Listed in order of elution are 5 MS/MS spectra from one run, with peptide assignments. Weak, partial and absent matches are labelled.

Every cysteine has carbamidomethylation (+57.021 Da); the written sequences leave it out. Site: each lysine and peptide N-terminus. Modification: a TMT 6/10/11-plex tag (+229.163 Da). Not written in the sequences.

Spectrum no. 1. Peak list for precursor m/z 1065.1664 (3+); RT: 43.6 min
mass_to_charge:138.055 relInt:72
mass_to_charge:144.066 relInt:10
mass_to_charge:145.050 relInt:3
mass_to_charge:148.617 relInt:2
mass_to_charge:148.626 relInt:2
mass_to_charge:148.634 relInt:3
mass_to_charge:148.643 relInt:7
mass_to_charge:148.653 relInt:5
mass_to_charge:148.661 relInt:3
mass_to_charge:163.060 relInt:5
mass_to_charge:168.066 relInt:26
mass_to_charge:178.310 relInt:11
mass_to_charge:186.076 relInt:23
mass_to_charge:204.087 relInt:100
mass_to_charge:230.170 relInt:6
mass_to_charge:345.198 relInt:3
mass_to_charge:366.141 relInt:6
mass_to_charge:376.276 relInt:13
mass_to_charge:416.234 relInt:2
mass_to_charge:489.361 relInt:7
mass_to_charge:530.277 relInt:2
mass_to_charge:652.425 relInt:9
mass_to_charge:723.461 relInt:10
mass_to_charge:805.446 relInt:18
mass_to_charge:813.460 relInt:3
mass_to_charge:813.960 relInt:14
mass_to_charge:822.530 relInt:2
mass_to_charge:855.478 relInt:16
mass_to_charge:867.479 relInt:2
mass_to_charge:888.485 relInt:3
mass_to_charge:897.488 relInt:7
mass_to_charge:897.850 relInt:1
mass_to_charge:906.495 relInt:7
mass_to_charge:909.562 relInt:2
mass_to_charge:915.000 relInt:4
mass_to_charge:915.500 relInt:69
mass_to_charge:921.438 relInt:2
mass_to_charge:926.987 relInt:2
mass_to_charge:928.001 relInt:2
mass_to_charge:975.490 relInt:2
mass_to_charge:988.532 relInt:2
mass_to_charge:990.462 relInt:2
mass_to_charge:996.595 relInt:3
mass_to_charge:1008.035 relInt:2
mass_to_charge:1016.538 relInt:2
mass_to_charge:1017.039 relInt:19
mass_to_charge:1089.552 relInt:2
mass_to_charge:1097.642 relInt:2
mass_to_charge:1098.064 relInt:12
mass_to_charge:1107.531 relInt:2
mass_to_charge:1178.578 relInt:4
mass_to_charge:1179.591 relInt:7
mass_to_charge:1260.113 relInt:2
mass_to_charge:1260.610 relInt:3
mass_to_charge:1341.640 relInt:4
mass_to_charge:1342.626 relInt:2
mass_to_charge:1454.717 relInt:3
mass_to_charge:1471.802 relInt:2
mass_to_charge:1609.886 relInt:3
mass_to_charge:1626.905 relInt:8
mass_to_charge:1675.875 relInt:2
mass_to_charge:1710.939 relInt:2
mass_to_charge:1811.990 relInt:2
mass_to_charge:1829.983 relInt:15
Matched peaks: 376.276 y1 +K, 489.361 y2 +I, 652.425 y3 +Y, 723.461 y4 +A, 822.530 y5 +V, 909.562 y6 +S, 996.595 y7 +S, 1097.642 y8 +T, 345.198 b1 +D, 416.234 b2 +A, 530.277 b3 +N, 975.490 b8, 138.055 oxonium HexNAc fragment, 144.066 oxonium HexNAc fragment, 168.066 oxonium HexNAc-2H2O, 186.076 oxonium HexNAc-H2O, 204.087 oxonium HexNAc, 366.141 oxonium HexHexNAc, 813.960 Y0++, 915.500 Y1++, 988.532 Y1+Fuc++, 1017.039 Y2++, 1098.064 Y3++, 1260.113 Y5++, 1626.905 Y0, 1829.983 Y1, 230.170 intact tag, 1260.610 Y5++ isotope
Best match: DAN(+1565.56)TSSVAYIK selected as M+1
Certainty: high

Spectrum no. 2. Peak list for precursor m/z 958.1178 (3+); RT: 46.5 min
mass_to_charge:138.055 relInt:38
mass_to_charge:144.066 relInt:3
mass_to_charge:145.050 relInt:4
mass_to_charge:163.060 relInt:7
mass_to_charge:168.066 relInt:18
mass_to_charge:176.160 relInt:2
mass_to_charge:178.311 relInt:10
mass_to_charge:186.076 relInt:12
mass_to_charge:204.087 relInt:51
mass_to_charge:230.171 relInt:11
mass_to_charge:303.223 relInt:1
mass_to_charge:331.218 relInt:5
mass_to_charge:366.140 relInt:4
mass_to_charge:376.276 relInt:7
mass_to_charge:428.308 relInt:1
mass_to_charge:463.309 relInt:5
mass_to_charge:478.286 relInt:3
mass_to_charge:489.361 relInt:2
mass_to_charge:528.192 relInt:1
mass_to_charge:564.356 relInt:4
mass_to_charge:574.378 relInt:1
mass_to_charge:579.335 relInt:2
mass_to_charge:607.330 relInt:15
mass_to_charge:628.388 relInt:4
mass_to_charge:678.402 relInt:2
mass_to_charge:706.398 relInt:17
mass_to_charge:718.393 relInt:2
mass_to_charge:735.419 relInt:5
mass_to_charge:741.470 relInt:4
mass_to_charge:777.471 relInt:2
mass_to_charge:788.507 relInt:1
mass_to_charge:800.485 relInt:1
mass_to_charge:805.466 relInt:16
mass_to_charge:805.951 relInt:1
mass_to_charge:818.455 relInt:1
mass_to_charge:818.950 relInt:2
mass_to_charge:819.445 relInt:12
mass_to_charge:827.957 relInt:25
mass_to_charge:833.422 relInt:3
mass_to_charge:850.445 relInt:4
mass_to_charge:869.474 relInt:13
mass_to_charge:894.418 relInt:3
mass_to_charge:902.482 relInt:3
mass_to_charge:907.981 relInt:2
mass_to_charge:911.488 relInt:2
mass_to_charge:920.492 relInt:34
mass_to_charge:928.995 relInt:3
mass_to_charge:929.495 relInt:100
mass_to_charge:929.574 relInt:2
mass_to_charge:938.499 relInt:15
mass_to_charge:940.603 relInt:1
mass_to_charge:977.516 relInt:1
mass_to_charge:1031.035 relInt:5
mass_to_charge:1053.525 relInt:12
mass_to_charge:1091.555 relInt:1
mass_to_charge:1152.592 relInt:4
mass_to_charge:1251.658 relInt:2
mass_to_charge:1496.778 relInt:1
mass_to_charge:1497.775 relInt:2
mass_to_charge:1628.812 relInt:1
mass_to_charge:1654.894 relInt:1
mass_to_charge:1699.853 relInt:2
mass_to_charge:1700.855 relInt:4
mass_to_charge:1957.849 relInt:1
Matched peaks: no assignments
Best match: unknown

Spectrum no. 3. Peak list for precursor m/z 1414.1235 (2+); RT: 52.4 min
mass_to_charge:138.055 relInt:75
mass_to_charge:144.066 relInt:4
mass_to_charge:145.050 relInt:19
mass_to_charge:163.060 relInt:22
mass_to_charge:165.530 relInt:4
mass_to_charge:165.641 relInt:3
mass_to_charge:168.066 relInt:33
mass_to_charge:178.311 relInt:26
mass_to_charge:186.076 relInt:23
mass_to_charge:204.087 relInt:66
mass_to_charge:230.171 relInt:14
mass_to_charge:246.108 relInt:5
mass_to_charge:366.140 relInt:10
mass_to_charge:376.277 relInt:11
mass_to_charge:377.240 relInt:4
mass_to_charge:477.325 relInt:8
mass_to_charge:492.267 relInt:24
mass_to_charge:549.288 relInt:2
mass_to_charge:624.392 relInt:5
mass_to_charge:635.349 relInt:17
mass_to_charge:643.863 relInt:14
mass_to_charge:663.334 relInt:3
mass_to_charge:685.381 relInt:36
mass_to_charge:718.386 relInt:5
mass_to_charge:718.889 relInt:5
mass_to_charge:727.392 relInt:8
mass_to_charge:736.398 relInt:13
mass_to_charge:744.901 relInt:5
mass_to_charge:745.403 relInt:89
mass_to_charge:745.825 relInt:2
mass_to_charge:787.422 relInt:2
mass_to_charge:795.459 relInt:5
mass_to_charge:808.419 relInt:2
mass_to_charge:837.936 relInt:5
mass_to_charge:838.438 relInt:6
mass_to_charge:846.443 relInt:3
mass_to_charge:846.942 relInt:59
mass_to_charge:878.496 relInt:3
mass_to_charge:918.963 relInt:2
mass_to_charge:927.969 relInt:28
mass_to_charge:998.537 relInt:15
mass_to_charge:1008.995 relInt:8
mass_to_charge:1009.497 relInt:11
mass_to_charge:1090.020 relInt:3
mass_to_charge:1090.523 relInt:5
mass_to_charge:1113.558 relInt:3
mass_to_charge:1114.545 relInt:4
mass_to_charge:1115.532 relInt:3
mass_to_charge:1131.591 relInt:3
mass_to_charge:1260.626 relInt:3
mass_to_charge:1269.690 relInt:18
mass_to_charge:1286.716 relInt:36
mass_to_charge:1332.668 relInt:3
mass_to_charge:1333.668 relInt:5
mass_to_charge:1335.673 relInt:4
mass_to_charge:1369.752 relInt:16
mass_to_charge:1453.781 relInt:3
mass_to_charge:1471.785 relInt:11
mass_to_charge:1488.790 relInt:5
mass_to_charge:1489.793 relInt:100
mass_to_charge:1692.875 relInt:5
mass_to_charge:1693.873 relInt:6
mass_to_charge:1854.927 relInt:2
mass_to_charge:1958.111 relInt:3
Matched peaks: 376.277 y1 +K, 477.325 y2 +T, 624.392 y3 +F, 795.459 y5 +GN, 377.240 b1 +F, 492.267 b2 +D, 549.288 b3 +G, 663.334 b4 +N, 138.055 oxonium HexNAc fragment, 144.066 oxonium HexNAc fragment, 168.066 oxonium HexNAc-2H2O, 186.076 oxonium HexNAc-H2O, 204.087 oxonium HexNAc, 366.140 oxonium HexHexNAc, 643.863 Y0++, 745.403 Y1++, 846.942 Y2++, 927.969 Y3++, 1008.995 Y4++, 1090.020 Y5++, 1286.716 Y0, 1489.793 Y1, 1692.875 Y2, 1854.927 Y3, 230.171 intact tag, 1009.497 Y4++ isotope, 1090.523 Y5++ isotope, 1693.873 Y2 isotope
Best match: FDGN(+1540.53)FTK
Certainty: high

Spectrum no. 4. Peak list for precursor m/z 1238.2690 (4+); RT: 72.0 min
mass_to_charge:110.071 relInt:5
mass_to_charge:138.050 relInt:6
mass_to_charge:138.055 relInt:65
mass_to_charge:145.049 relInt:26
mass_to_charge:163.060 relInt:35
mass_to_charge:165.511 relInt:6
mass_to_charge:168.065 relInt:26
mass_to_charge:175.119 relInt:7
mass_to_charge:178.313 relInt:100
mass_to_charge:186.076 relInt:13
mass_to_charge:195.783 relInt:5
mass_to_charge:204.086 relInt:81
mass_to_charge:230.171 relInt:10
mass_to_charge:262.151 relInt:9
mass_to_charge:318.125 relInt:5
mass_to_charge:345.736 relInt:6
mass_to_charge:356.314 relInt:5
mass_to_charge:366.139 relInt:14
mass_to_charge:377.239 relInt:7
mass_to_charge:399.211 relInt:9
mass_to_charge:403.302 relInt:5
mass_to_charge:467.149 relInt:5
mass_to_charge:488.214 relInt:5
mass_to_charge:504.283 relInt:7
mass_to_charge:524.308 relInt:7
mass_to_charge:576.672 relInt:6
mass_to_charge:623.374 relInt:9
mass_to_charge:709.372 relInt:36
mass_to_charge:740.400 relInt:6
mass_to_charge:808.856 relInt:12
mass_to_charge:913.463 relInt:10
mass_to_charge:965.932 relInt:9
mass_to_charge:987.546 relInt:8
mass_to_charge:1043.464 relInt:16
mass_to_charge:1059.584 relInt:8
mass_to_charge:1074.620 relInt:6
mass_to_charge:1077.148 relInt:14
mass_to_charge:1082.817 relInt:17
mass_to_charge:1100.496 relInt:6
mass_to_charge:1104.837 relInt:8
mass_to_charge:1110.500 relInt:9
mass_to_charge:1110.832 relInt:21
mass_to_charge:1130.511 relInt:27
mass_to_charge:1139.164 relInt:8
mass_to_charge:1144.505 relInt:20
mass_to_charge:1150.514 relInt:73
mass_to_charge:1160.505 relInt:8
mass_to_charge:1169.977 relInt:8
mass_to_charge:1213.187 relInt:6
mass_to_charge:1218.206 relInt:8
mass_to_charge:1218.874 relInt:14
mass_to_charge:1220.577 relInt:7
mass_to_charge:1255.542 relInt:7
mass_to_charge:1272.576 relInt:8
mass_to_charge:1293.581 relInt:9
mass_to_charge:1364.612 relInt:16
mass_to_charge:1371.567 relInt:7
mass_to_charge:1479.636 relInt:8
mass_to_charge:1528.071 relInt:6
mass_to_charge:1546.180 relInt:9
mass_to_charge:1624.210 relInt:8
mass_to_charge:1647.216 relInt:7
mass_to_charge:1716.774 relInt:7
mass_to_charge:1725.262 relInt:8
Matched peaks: 175.119 y1 +R, 262.151 y2 +S, 399.211 y3 +H, 709.372 y6 +PNV, 913.463 y8 +GF, 1130.511 y10 +GC, 1293.581 y11 +Y, 1364.612 y12 +A, 1479.636 y13 +D, 808.856 y14++ +H, 965.932 y18++, 377.239 b1 +F, 524.308 b2 +F, 623.374 b3 +V, 138.055 oxonium HexNAc fragment, 168.065 oxonium HexNAc-2H2O, 186.076 oxonium HexNAc-H2O, 204.086 oxonium HexNAc, 366.139 oxonium HexHexNAc, 1082.817 Y0+++, 1150.514 Y1+++, 1218.206 Y2+++, 1725.262 Y1++, 110.071 immonium H, 230.171 intact tag
Best match: FFVTN(+1702.58)ASCCGVGTHDAYGCGFPNVHSR selected as M+1
Certainty: high

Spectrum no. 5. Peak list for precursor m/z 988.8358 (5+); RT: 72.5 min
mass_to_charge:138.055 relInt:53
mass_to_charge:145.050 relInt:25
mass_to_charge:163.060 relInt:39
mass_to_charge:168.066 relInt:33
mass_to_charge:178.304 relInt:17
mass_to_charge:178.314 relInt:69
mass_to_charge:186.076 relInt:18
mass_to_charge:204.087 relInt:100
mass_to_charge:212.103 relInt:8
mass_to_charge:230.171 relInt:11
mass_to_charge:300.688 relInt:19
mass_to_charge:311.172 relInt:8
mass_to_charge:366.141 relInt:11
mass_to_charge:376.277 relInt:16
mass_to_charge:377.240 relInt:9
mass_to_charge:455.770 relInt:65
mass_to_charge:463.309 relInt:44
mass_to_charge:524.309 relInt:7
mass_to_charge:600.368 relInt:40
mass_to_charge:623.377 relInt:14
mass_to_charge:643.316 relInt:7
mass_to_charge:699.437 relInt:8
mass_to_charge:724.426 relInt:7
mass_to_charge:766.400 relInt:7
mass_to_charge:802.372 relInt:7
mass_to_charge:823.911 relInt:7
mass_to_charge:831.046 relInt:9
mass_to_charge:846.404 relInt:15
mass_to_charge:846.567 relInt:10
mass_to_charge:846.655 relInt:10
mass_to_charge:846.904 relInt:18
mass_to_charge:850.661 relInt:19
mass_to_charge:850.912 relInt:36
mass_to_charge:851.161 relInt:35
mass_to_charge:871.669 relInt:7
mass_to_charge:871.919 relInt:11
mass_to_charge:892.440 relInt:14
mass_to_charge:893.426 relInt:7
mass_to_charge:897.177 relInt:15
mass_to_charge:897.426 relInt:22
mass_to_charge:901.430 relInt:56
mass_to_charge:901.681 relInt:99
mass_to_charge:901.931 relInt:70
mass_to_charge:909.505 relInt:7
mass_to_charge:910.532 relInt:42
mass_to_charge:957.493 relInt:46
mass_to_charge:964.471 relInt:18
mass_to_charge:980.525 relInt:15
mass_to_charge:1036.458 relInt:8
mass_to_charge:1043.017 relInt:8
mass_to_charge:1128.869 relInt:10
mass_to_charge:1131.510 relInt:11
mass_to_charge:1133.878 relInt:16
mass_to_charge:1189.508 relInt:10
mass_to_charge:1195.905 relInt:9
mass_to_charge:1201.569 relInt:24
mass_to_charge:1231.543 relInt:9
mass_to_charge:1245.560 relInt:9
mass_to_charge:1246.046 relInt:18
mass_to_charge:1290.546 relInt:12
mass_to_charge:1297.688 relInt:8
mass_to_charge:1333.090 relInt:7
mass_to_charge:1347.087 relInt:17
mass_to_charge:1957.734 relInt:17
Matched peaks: 376.277 y1 +K, 463.309 y2 +S, 600.368 y3 +H, 300.688 y3++, 699.437 y4 +V, 910.532 y6 +PN, 455.770 y6++, 1297.688 y10, 766.400 y12++ +AY, 823.911 y13++ +D, 892.440 y14++ +H, 964.471 y16++ +GS, 643.316 y16+++, 831.046 y21+++, 377.240 b1 +F, 524.309 b2 +F, 623.377 b3 +V, 724.426 b4 +T, 909.505 b6 +NA, 1245.560 b21++, 138.055 oxonium HexNAc fragment, 168.066 oxonium HexNAc-2H2O, 186.076 oxonium HexNAc-H2O, 204.087 oxonium HexNAc, 366.141 oxonium HexHexNAc, 850.661 Y0++++, 901.430 Y1++++, 1133.878 Y0+++, 1201.569 Y1+++, 212.103 internal-PN, 311.172 internal-PNV, 230.171 intact tag, 850.912 Y0++++ isotope, 851.161 Y0++++ 2nd isotope, 901.681 Y1++++ isotope, 901.931 Y1++++ 2nd isotope
Best match: FFVTN(+1540.53)ASCCGVGSHDAYGCGLPNVHSK
Certainty: high

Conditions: Organism of origin: Arabidopsis thaliana. Sample details: strain: Col-4; material: seedlings; genotype: wild type; medium: half-strength Murashige and Skoog, 1% sucrose, agar; fraction: 5. The enzyme used for digestion was trypsin. Mass spectrometer: Orbitrap Fusion Lumos. Fragmentation method: HCD.